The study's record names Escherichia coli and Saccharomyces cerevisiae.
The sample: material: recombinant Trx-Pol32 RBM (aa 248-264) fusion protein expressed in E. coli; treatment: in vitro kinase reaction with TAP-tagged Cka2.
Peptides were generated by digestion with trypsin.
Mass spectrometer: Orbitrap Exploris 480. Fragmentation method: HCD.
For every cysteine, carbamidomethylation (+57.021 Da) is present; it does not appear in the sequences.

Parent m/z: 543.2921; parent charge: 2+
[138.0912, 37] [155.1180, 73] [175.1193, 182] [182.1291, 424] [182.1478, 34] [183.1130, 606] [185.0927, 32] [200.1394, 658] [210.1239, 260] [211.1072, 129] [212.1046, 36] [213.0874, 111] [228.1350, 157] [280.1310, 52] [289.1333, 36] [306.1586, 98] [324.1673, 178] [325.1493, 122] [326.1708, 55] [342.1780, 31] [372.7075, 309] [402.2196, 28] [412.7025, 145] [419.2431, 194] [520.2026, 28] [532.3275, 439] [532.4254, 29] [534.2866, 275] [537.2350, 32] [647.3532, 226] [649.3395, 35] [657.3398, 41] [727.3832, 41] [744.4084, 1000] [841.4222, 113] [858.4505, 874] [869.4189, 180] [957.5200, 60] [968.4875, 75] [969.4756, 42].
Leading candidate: QVNPDILMR
Match confidence: 99%
Other contenders: none found
Bonds covered: 8 of 8 | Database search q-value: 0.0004 | Protein: cAMP-activated global transcriptional regulator CRP (crp, P0ACK0) | Residues: 108-116 | Organism: Escherichia coli | Measured neutral mass: 1084.570 Da | Peptide ends: one end was not made by the enzyme
Peak identities: {"175.12": "y1", "306.16": "y2", "419.24": "y3", "532.33": "y4", "647.35": "y5", "744.41": "y6", "372.71": "y6²⁺", "858.45": "y7", "957.52": "y8", "228.14": "b2", "342.18": "b3", "289.13": "y2-NH3", "402.22": "y3-NH3", "727.38": "y6-NH3", "841.42": "y7-NH3", "210.12": "b2-H2O", "211.11": "b2-NH3", "324.17": "b3-H2O", "325.15": "b3-NH3", "537.24": "b5-NH3", "200.14": "a2", "534.29": "precursor-H2O²⁺", "185.09": "internal PD-CO", "212.10": "internal NP", "213.09": "internal PD", "326.17": "internal PDI"}